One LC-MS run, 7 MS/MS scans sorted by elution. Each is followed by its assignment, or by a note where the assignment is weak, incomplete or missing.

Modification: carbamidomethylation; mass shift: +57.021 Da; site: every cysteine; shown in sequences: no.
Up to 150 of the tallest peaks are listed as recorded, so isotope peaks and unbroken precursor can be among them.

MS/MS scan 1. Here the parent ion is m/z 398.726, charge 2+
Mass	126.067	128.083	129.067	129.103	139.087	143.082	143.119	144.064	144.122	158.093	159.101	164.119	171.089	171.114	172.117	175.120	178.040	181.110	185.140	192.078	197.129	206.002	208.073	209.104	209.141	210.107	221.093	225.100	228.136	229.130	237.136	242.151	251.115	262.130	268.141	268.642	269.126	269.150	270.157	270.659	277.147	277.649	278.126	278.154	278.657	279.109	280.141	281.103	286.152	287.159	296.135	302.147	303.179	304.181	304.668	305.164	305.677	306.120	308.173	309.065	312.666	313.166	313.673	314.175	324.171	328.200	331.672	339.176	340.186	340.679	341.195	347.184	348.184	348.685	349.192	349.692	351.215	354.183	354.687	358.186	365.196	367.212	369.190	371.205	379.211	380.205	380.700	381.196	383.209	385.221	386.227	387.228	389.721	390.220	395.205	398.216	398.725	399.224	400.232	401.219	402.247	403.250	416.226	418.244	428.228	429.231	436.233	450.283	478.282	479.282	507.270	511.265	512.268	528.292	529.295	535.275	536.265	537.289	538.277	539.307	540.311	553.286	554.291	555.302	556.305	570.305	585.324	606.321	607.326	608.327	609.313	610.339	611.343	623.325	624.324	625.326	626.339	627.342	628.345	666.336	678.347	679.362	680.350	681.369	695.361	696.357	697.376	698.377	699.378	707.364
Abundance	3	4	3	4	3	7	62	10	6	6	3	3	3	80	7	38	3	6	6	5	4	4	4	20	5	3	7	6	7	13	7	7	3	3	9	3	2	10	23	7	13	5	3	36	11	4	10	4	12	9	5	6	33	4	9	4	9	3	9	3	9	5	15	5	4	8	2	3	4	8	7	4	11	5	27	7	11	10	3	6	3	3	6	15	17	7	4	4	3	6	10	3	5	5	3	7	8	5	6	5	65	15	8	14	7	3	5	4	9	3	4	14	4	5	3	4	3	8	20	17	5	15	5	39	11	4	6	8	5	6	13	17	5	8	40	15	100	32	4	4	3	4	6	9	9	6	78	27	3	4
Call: VAAH[+15.9949]VQR [moderate, 65%]
Identified fragments:
- y1, 175.120
- y2, 303.179
- y3, 402.247
- y4, 555.302
- y4^2, 278.154
- y5, 626.339
- y5^2, 313.673
- y6, 697.376
- y6^2, 349.192
- b2, 171.114
- b3, 242.151
- b4, 395.205
- y1-17, 158.093
- y2-17, 286.152
- y3-17, 385.221
- y4-18, 537.289
- y4-17, 538.277
- y5-17, 609.313
- y6-17, 680.350
- y6-17^2, 340.679
- a2, 143.119
- a4, 367.212
- parent-18^2, 389.721
- parent^2, 398.725
- internal AA, 143.082
- internal AH[+15.9949], 225.100
- internal VQ, 228.136
- internal AAH[+15.9949], 296.135
- a2 isotope, 144.122
- b2 isotope, 172.117
- y4^2 isotope, 278.657
- y2 isotope, 304.181
- y5^2 isotope, 314.175
- y6^2 isotope, 349.692
- parent^2 isotope, 399.224
- y3 isotope, 403.250
- y4 isotope, 556.305
- y5 isotope, 627.342
- y5 2nd isotope, 628.345
- y6 isotope, 698.377
- y6 2nd isotope, 699.378

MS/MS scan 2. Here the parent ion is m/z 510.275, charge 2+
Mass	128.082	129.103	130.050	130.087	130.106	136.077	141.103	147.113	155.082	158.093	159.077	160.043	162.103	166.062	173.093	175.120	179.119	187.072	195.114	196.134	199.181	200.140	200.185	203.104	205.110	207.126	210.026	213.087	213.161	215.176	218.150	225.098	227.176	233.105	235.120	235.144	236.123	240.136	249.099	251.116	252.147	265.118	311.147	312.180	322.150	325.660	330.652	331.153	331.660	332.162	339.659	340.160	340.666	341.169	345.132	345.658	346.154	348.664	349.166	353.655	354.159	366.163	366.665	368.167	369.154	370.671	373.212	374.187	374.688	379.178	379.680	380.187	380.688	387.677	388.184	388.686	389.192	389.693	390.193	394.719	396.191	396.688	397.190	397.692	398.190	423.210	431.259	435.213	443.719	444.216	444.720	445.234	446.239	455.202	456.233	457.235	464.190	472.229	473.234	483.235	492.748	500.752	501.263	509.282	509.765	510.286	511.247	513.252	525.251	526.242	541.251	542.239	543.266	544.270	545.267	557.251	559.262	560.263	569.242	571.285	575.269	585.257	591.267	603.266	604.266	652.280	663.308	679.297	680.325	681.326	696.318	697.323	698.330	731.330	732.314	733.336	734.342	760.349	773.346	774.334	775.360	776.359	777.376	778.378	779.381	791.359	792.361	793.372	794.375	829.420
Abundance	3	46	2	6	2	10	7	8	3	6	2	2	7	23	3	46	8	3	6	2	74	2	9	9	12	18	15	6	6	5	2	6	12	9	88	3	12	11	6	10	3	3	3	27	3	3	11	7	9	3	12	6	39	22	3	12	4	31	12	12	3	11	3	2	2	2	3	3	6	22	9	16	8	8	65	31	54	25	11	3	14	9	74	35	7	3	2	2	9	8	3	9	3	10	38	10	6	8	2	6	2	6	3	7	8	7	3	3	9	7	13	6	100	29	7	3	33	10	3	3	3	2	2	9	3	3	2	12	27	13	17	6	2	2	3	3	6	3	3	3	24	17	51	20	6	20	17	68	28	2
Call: LIPH[+15.9949]SGSHR [very low, 35%]; else LIP[+15.9949]HSGSHR [very low, 25%]; else LIPHSGSH[+15.9949]R [very low, 10%]
These differ only in where the modification sits.
Identified fragments (top candidate):
- y1, 175.120
- y2, 312.180
- y4, 456.233
- y5, 543.266
- y6, 696.318
- y6^2, 348.664
- y7, 793.372
- y7^2, 397.190
- b2, 227.176
- y1-17, 158.093
- y5-18, 525.251
- y5-17, 526.242
- y6-17, 679.297
- y6-18^2, 339.659
- y7-18, 775.360
- y7-18^2, 388.184
- a2, 199.181
- internal SH, 225.098
- internal PH[+15.9949], 251.116
- internal SGSH, 369.154
- a2 isotope, 200.185
- y6-18^2 isotope, 340.160
- y6^2 isotope, 349.166
- y7-18^2 isotope, 388.686
- y7^2 isotope, 397.692
- y7^2 2nd isotope, 398.190
- y4 isotope, 457.235
- y5 isotope, 544.270
- y6 isotope, 697.323
- y6 2nd isotope, 698.330
- y7-18 isotope, 776.359
- y7 isotope, 794.375

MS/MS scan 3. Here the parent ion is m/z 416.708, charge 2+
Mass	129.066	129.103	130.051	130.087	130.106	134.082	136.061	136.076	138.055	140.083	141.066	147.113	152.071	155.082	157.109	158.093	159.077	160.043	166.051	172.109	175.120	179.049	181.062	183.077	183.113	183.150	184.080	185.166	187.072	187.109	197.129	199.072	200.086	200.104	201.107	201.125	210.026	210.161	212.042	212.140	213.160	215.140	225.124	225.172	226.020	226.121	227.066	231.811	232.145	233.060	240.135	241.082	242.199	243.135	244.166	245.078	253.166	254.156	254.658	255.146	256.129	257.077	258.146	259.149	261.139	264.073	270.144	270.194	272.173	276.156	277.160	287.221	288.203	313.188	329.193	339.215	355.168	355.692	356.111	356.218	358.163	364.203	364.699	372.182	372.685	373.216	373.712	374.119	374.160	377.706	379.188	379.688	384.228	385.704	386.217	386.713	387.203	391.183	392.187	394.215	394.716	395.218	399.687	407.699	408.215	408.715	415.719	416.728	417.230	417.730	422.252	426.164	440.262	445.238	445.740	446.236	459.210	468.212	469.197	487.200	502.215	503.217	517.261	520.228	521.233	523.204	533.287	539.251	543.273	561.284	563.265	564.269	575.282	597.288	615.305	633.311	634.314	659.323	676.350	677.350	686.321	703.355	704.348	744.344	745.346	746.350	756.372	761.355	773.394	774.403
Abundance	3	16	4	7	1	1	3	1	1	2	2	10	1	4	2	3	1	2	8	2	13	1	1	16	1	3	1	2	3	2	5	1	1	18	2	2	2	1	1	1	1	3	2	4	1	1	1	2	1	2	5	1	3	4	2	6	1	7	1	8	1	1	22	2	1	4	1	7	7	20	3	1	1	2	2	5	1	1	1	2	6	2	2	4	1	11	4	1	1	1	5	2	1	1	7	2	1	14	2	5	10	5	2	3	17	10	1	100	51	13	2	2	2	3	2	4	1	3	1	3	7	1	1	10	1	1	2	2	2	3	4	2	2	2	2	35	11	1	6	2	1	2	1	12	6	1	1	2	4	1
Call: AQLEN[+0.9840]EK [very high, 99%]
Calculated monoisotopic mass: 831.3974 Da; Order not fixed by the main ion series: A1-Q2
Identified fragments:
- y1, 147.113
- y2, 276.156
- y3, 391.183
- y4, 520.228
- y5, 633.311
- b2, 200.104
- b3, 313.188
- y1-18, 129.103
- y1-17, 130.087
- y2-18, 258.146
- y3-17, 374.160
- y4-18, 502.215
- y5-18, 615.305
- y6-17, 744.344
- y6-18^2, 372.182
- b2-17, 183.077
- b5-18, 539.251
- a2, 172.109
- parent-18^2, 407.699
- internal EN[+0.9840]E-18, 356.111
- internal LEN[+0.9840], 358.163
- internal EN[+0.9840]E, 374.119
- y1-18 isotope, 130.106
- b2-17 isotope, 184.080
- b2 isotope, 201.107
- y2-18 isotope, 259.149
- y2 isotope, 277.160
- y6-18^2 isotope, 372.685
- y3 isotope, 392.187
- y4-18 isotope, 503.217
- y4 isotope, 521.233
- y5 isotope, 634.314
- y6-17 isotope, 745.346
- y6-17 2nd isotope, 746.350

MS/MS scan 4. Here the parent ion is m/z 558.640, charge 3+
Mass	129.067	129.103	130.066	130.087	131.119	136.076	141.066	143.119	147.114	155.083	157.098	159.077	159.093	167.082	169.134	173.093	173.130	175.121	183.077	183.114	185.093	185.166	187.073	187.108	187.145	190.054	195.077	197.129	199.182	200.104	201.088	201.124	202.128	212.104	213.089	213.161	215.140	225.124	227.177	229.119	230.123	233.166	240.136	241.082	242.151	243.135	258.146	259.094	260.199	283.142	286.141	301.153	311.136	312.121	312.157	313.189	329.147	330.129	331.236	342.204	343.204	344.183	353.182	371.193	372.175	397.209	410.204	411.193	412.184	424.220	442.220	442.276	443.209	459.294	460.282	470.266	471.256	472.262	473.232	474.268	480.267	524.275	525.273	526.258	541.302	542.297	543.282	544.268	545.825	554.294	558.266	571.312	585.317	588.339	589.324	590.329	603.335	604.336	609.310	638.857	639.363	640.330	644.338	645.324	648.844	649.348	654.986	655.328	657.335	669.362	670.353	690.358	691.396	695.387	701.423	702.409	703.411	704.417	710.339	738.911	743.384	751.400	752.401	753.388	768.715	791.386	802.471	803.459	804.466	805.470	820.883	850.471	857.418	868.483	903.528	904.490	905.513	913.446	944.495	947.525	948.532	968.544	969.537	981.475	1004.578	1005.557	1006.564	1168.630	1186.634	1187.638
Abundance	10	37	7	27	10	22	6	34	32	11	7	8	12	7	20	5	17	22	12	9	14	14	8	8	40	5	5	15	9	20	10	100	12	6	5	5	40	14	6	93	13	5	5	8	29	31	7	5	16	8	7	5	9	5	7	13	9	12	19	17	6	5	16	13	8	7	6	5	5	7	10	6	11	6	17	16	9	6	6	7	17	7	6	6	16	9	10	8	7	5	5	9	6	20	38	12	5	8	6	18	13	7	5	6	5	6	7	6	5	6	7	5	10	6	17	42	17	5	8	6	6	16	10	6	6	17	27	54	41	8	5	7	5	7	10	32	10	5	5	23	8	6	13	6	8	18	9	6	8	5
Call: VELQAQTTTLEQ[+0.9840]AIK [very high, 98%]
Calculated monoisotopic mass: 1672.8883 Da; Organism: Homo sapiens; Order not fixed by the main ion series: V1-E2
Identified fragments:
- y1, 147.114
- y2, 260.199
- y3, 331.236
- y4, 460.282
- y5, 589.324
- y6, 702.409
- y7, 803.459
- y9, 1005.557
- b2, 229.119
- b3, 342.204
- b4, 470.266
- b5, 541.302
- b6, 669.362
- y1-18, 129.103
- y1-17, 130.087
- y5-18, 571.312
- y11-18, 1186.634
- b5-17, 524.275
- b7-17, 753.388
- a2, 201.124
- internal AQT-18, 283.142
- internal AQT, 301.153
- internal EQ[+0.9840]A-18, 312.121
- internal LQA, 313.189
- internal EQ[+0.9840]A, 330.129
- internal TLE, 344.183
- internal ELQ-18, 353.182
- internal ELQ, 371.193
- internal TLEQ[+0.9840], 473.232
- a2 isotope, 202.128
- b2 isotope, 230.123
- y5 isotope, 590.329
- y6 isotope, 703.411
- y6 2nd isotope, 704.417
- y7 isotope, 804.466
- y7 2nd isotope, 805.470
- y9 isotope, 1006.564
- y11-18 isotope, 1187.638

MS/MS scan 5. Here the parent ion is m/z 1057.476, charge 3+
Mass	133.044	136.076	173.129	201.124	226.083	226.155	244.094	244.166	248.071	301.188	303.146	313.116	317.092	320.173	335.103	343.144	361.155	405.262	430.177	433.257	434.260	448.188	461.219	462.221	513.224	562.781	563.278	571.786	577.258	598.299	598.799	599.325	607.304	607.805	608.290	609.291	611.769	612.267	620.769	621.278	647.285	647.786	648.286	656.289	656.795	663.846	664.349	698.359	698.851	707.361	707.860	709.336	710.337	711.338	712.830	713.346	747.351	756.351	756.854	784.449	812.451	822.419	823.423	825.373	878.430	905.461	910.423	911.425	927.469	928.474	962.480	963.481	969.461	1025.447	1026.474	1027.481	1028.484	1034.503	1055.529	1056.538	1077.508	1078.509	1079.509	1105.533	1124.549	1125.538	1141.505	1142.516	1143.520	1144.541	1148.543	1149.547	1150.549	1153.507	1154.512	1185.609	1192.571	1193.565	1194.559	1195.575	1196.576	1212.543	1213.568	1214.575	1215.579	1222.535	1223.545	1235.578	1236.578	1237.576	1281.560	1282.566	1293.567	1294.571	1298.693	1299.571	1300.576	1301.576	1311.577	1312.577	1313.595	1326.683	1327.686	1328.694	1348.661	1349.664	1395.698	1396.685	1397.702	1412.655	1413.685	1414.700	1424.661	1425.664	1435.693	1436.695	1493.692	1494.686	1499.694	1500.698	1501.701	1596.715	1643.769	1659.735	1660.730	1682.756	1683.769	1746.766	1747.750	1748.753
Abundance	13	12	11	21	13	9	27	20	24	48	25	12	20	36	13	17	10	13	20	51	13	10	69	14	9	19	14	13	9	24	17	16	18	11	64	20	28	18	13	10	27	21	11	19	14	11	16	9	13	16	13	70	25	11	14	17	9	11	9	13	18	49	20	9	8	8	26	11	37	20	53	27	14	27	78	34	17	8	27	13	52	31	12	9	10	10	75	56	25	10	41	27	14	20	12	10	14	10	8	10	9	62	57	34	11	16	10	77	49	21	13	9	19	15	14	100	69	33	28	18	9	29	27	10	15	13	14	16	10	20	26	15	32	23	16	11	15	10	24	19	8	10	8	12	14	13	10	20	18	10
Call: YRLPS[+79.9663]NVDQSALSCSLSADGM[+15.9949]LTFCGPK [very high, 98%]
Calculated monoisotopic mass: 3169.3920 Da; Organism: Homo sapiens; Order not fixed by the main ion series: Y1-R2, P4-V7, P27-K28
Identified fragments:
- y2, 244.166
- y3, 301.188
- y4, 461.219
- y5, 608.290
- y6, 709.336
- y7, 822.419
- y8, 969.461
- y9, 1026.474
- y10, 1141.505
- y11, 1212.543
- y12, 1299.571
- y13, 1412.655
- y14, 1499.694
- y15, 1659.735
- y16, 1746.766
- b2, 320.173
- b3, 433.257
- b7, 910.423
- b8, 1025.447
- b8^2, 513.224
- b9, 1153.507
- b9^2, 577.258
- b10^2, 620.769
- b11, 1311.577
- b11^2, 656.289
- b12, 1424.661
- b12^2, 712.830
- b13^2, 756.351
- y2-18, 226.155
- y8-64, 905.461
- y9-64, 962.480
- y10-64, 1077.508
- y11-64, 1148.543
- y12-64, 1235.578
- y12-18, 1281.560
- y13-64, 1348.661
- y14-64, 1435.693
- y16-64, 1682.756
- b2-17, 303.146
- b5-98, 599.325
- b7-98, 812.451
- b8-98, 927.469
- b9-98, 1055.529
- b10-18, 1222.535
- b10-98^2, 571.786
- b10-18^2, 611.769
- b11-18, 1293.567
- b11-98^2, 607.304
- b11-18^2, 647.285
- b12-98, 1326.683
- b12-98^2, 663.846
- b13-18, 1493.692
- b13-98^2, 707.361
- b13-18^2, 747.351
- a3, 405.262
- internal LS-28, 173.129
- internal LS, 201.124
- internal DQ, 244.094
- internal SC, 248.071
- internal SCS-18, 317.092
- internal SCS, 335.103
- internal LSC-18, 343.144
- internal LSC, 361.155
- internal LSCS, 448.188
- immonium C(cam), 133.044
- immonium Y, 136.076
- b3 isotope, 434.260
- y4 isotope, 462.221
- b11-98^2 isotope, 607.805
- y5 isotope, 609.291
- b10-18^2 isotope, 612.267
- b11-18^2 isotope, 647.786
- b11-18^2 2nd isotope, 648.286
- b11^2 isotope, 656.795
- b12-98^2 isotope, 664.349
- b13-98^2 isotope, 707.860
- y6 isotope, 710.337
- y6 2nd isotope, 711.338
- b13^2 isotope, 756.854
- y7 isotope, 823.423
- b7 isotope, 911.425
- b8-98 isotope, 928.474
- y9-64 isotope, 963.481
- y9 isotope, 1027.481
- y9 2nd isotope, 1028.484
- b9-98 isotope, 1056.538
- y10-64 isotope, 1078.509
- y10-64 2nd isotope, 1079.509
- y10 isotope, 1142.516
- y10 2nd isotope, 1143.520
- y11-64 isotope, 1149.547
- y11-64 2nd isotope, 1150.549
- b9 isotope, 1154.512
- b10-18 isotope, 1223.545
- y12-64 isotope, 1236.578
- y12-64 2nd isotope, 1237.576
- y12-18 isotope, 1282.566
- b11-18 isotope, 1294.571
- y12 isotope, 1300.576
- y12 2nd isotope, 1301.576
- b11 isotope, 1312.577
- b12-98 isotope, 1327.686
- b12-98 2nd isotope, 1328.694
- y13-64 isotope, 1349.664
- b12 isotope, 1425.664
- y14-64 isotope, 1436.695
- b13-18 isotope, 1494.686
- y14 isotope, 1500.698
- y14 2nd isotope, 1501.701
- y15 isotope, 1660.730
- y16-64 isotope, 1683.769

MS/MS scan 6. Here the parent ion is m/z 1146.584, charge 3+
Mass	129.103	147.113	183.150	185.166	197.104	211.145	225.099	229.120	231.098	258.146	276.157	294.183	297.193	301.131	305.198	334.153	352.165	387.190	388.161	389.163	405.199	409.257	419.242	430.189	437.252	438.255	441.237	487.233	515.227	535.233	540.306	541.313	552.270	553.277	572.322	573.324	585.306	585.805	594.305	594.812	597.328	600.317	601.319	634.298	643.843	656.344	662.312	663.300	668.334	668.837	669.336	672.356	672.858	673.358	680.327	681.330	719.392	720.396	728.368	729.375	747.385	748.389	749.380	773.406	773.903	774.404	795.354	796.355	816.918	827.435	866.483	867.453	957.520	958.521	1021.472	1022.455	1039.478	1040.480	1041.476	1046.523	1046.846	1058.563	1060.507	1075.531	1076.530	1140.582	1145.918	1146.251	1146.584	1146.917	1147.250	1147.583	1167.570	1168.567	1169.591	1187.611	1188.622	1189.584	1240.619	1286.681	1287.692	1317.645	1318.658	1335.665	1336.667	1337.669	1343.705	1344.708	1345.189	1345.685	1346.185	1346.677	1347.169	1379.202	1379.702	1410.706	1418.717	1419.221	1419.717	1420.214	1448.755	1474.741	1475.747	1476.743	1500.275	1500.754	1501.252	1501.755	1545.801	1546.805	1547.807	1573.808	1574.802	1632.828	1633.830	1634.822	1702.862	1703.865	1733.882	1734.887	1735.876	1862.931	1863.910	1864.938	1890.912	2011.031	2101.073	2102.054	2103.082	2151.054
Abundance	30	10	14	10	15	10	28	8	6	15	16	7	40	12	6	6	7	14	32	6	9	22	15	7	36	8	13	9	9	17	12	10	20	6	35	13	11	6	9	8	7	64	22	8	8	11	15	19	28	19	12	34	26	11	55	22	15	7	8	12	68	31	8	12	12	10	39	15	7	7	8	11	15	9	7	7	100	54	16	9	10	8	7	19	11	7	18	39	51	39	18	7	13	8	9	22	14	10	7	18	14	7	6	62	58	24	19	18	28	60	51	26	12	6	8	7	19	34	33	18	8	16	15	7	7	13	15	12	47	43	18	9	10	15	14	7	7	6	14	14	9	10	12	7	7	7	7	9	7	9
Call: IVSHYFPLTEVGMVETSPLPAKPFN[+0.9840]QFEEK via the M+2 peak [high, 90%]
Calculated monoisotopic mass: 3434.7108 Da; Organism: Homo sapiens; Order not fixed by the main ion series: I1-H4, P7-L8, P20-A21, P23-F24
Identified fragments:
- y1, 147.113
- y2, 276.157
- y3, 405.199
- y4, 552.270
- y5, 680.327
- y6, 795.354
- y8, 1039.478
- y9, 1167.570
- y11, 1335.665
- y11^2, 668.334
- y12, 1448.755
- y13, 1545.801
- y13^2, 773.406
- y14, 1632.828
- y14^2, 816.918
- y15, 1733.882
- y15^2, 867.453
- y16, 1862.931
- y19^2, 1075.531
- y21^2, 1189.584
- y24^2, 1345.189
- y25^2, 1418.717
- b4, 437.252
- b5, 600.317
- b6, 747.385
- b8, 957.520
- b9, 1058.563
- b10, 1187.611
- b10^2, 594.305
- b11, 1286.681
- b11^2, 643.843
- b12, 1343.705
- b12^2, 672.356
- b13, 1474.741
- b14, 1573.808
- b15, 1702.862
- b19, 2101.073
- y1-18, 129.103
- y2-18, 258.146
- y3-18, 387.190
- y5-18, 662.312
- y5-17, 663.300
- y8-18, 1021.472
- y8-17, 1022.455
- y11-18, 1317.645
- b4-18, 419.242
- b6-18, 729.375
- b10-18, 1169.591
- b10-18^2, 585.306
- a2, 185.166
- a4, 409.257
- a5, 572.322
- a6, 719.392
- parent^3, 1145.918
- internal PL-28, 183.150
- internal SH-28, 197.104
- internal PL, 211.145
- internal SH, 225.099
- internal EV, 229.120
- internal TE, 231.098
- internal PAK, 297.193
- internal HY, 301.131
- internal SHY, 388.161
- internal PLTE, 441.237
- internal VSHY, 487.233
- internal SHYF, 535.233
- internal PLTEV, 540.306
- internal PAKPF, 541.313
- internal PLTEVG, 597.328
- internal PAKPFN[+0.9840], 656.344
- internal SHY isotope, 389.163
- b4 isotope, 438.255
- y4 isotope, 553.277
- a5 isotope, 573.324
- b10-18^2 isotope, 585.805
- b10^2 isotope, 594.812
- b5 isotope, 601.319
- y11^2 isotope, 668.837
- y11^2 2nd isotope, 669.336
- b12^2 isotope, 672.858
- b12^2 2nd isotope, 673.358
- y5 isotope, 681.330
- a6 isotope, 720.396
- b6 isotope, 748.389
- y13^2 isotope, 773.903
- y13^2 2nd isotope, 774.404
- y6 isotope, 796.355
- b8 isotope, 958.521
- y8 isotope, 1040.480
- y8 2nd isotope, 1041.476
- parent^3 isotope, 1146.251
- parent^3 2nd isotope, 1146.584
- parent^3 3rd isotope, 1146.917
- y9 isotope, 1168.567
- b10 isotope, 1188.622
- b11 isotope, 1287.692
- y11-18 isotope, 1318.658
- y11 isotope, 1336.667
- y11 2nd isotope, 1337.669
- b12 isotope, 1344.708
- y24^2 isotope, 1345.685
- y24^2 2nd isotope, 1346.185
- y24^2 3rd isotope, 1346.677
- y25^2 isotope, 1419.221
- y25^2 2nd isotope, 1419.717
- y25^2 3rd isotope, 1420.214
- b13 isotope, 1475.747
- b13 2nd isotope, 1476.743
- y13 isotope, 1546.805
- y13 2nd isotope, 1547.807
- b14 isotope, 1574.802
- y14 isotope, 1633.830
- y14 2nd isotope, 1634.822
- b15 isotope, 1703.865
- y15 isotope, 1734.887
- y15 2nd isotope, 1735.876

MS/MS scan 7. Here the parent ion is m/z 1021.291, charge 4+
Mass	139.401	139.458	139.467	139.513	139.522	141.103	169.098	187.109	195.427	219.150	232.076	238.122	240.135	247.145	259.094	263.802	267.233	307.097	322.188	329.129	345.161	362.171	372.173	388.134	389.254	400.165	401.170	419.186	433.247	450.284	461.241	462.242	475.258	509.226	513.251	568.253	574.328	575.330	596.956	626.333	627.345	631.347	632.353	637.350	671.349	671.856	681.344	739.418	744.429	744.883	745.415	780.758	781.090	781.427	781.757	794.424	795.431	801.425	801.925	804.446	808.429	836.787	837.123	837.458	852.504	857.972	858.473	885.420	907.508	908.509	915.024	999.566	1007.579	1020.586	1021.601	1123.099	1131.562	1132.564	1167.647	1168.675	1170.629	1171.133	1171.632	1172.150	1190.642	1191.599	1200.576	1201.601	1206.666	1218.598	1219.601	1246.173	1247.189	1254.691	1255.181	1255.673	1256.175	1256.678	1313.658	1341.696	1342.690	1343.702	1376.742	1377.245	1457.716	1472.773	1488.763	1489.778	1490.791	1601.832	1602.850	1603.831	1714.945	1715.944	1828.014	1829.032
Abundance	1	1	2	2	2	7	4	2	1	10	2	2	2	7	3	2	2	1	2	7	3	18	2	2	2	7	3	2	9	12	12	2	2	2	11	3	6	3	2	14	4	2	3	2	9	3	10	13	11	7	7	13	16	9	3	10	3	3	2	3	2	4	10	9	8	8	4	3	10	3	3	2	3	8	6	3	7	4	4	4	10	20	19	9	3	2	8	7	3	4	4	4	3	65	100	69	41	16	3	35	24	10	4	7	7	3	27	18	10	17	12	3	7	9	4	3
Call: FVDVLGLEEESLGSVPAPACALLLLFPLTAQHEN[+0.9840]FRK [high, 85%]; else FVDVLGLEEESLGSVPAPACALLLLFPLTAQ[+0.9840]HENFRK [very low, 5%]
These differ only in where the modification sits.
Calculated monoisotopic mass: 4081.1234 Da; Organism: Homo sapiens; Order not fixed by the main ion series: F1-V2, L12-V15, P18-L22, P27-N34, F35-K37
Identified fragments (top candidate):
- y3, 450.284
- y11, 1341.696
- y11^2, 671.349
- y12, 1488.763
- y12^2, 744.883
- y13, 1601.832
- y13^2, 801.425
- y14, 1714.945
- y14^2, 857.972
- y15, 1828.014
- y20^2, 1170.629
- y20^3, 780.758
- y21^3, 804.446
- y22^2, 1254.691
- y22^3, 836.787
- b2, 247.145
- b3, 362.171
- b4, 461.241
- b5, 574.328
- b6, 631.347
- b7, 744.429
- b10, 1131.562
- b11, 1218.598
- y22-17^2, 1246.173
- b11-18, 1200.576
- b12-18, 1313.658
- b14-18, 1457.716
- a2, 219.150
- a4, 433.247
- internal PA-28, 141.103
- internal PA, 169.098
- internal SV, 187.109
- internal AC, 232.076
- internal APA, 240.135
- internal EE, 259.094
- internal PAC, 329.129
- internal CAL, 345.161
- internal EEE, 388.134
- internal APAC, 400.165
- internal PACAL, 513.251
- internal PAPACA, 568.253
- internal PACALL, 626.333
- internal APAC isotope, 401.170
- b4 isotope, 462.242
- b5 isotope, 575.330
- y11^2 isotope, 671.856
- y20^3 isotope, 781.090
- y20^3 2nd isotope, 781.427
- y20^3 3rd isotope, 781.757
- y13^2 isotope, 801.925
- y22^3 isotope, 837.123
- y22^3 2nd isotope, 837.458
- y14^2 isotope, 858.473
- b10 isotope, 1132.564
- y20^2 isotope, 1171.133
- y20^2 2nd isotope, 1171.632
- b11 isotope, 1219.601
- y11 isotope, 1342.690
- y11 2nd isotope, 1343.702
- y12 isotope, 1489.778
- y12 2nd isotope, 1490.791
- y14 isotope, 1715.944
- y15 isotope, 1829.032

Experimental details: Organism: Homo sapiens. Lens regions homogenized and split into water-soluble, urea-soluble and urea-insoluble fractions; reduced, alkylated, trypsin-digested, STAGE-tip cleaned; nanoLC C18 90-min gradient, Q Exactive Plus, data-dependent HCD MS/MS. The sample: material: lens fiber cells; extract: urea-insoluble fraction; lens region: inner nucleus. The protein sample was treated with trypsin for digestion. MS2 fragmentation method: HCD.